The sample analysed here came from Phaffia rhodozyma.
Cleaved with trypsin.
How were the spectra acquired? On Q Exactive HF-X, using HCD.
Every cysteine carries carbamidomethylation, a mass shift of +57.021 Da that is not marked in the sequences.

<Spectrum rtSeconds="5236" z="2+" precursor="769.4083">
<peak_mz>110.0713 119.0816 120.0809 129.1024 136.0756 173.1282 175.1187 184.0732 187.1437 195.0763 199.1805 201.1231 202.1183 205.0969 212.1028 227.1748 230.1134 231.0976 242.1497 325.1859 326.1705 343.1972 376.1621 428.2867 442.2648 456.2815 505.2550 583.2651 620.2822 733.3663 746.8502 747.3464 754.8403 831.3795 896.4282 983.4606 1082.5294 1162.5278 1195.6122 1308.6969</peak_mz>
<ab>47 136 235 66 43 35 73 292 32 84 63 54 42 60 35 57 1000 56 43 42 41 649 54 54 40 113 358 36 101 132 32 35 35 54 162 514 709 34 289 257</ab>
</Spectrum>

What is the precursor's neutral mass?
1536.802 Da, obtained as 2 × (m/z − 1.00728).

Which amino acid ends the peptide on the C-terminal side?
Arginine, R.

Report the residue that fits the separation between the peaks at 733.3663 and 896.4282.
The match is tyrosine (Y): gap 163.0619, residue mass 163.0633.

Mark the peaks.
175.1187 y1 +R
505.2550 y4 +GCL
620.2822 y5 +D
733.3663 y6 +L
896.4282 y7 +Y
983.4606 y8 +S
1082.5294 y9 +V
1195.6122 y10 +I
1308.6969 y11 +L
230.1134 b2 +TQ
343.1972 b3 +L
456.2815 b4 +I
212.1028 b2-H2O
325.1859 b3-H2O
326.1705 b3-NH3
202.1183 a2
428.2867 a4
199.1805 internal LI-CO
227.1748 internal LI
242.1497 internal QL
136.0756 imm Y

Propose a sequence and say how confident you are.
TQLIVSYLDGCLR
Probability: 99%
Lower-ranked matches: nothing close

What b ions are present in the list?
b2, b3 and b4.

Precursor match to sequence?
The calculated value is m/z 769.4058, and the resulting error is +3.3 ppm.

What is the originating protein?
COP9 signalosome complex subunit 6 (A0A0F7SXN4), residues 258 to 270.